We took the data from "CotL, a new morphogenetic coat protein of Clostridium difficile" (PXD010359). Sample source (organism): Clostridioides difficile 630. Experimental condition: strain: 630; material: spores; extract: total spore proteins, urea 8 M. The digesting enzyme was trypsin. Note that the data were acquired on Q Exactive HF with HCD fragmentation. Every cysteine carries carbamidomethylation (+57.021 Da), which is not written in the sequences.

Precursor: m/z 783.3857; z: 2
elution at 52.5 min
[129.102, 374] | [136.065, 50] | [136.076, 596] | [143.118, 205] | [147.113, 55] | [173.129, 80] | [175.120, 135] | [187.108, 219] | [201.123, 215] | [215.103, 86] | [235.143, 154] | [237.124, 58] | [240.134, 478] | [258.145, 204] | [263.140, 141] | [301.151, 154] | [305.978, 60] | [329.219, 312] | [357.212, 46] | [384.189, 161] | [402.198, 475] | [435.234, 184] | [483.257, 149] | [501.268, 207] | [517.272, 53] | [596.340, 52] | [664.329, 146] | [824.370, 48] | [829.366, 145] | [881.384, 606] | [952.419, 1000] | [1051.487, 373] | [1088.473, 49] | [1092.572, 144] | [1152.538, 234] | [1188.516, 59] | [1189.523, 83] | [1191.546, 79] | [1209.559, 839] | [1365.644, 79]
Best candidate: ISGVGTVAGCYVTN[Ammonia-loss]GK
Probability correct: 0.60
Runners-up: something unlisted (0.40)
Precursor neutral mass: 1564.757 Da
Identified fragments:
952.419,y9
1209.559,y12
881.384,y8
136.076,imm(Y)
240.134,b3-18
402.198,y4
129.102,y1-18
1051.487,y10
329.219,a4
1152.538,y11
187.108,y2-17
201.123,b2
501.268,y5
258.145,b3
384.189,y4-18
301.151,y3
235.143,int. YV-28
483.257,y5-18
664.329,y6
263.140,int. YV
173.129,a2
1191.546,y12-18
1365.644,y14
147.113,y1
596.340,b7-18
357.212,b4